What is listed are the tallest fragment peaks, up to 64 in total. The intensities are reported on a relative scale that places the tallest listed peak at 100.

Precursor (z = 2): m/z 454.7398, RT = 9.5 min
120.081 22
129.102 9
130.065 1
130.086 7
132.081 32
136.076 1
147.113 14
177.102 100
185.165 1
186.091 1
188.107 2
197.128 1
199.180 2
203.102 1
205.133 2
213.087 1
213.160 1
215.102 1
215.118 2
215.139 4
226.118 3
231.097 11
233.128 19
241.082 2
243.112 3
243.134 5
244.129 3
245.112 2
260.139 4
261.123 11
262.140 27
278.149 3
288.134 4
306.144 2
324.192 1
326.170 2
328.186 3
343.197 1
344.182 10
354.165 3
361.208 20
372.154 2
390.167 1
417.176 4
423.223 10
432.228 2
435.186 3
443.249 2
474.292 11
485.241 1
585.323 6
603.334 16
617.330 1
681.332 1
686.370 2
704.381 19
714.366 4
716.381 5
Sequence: [Carbamidomethyl]-FTEIVDK (fairly high)
Calculated mass: 907.4651 Da; Error: -0.1 ppm; Bonds covered: 6 of 6
Fragment ions: 120.081 immonium F, 129.102 y1-18, 130.086 y1-17, 147.113 y1, 177.102 a1, 185.165 int IV-28, 203.102 int TE-28, 213.087 int TE-18, 213.160 int IV, 215.102 int VD, 215.139 int EI-28, 231.097 int TE, 243.134 int EI, 244.129 y2-18, 245.112 y2-17, 262.140 y2, 278.149 a2, 288.134 b2-18, 306.144 b2, 328.186 int IVD, 343.197 y3-18, 344.182 y3-17, 361.208 y3, 417.176 b3-18, 435.186 b3, 443.249 int TEIV, 474.292 y4, 585.323 y5-18, 603.334 y5, 686.370 y6-18, 704.381 y6

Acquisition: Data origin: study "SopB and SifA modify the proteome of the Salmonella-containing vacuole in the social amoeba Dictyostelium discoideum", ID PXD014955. The study's record names Dictyostelium discoideum and Salmonella enterica subsp. enterica serovar Typhimurium str. 14028S. Recorded for this sample: fraction: gel slice 5. Digestion protease: trypsin. Fragmentation was carried out by HCD, with Q Exactive as the instrument.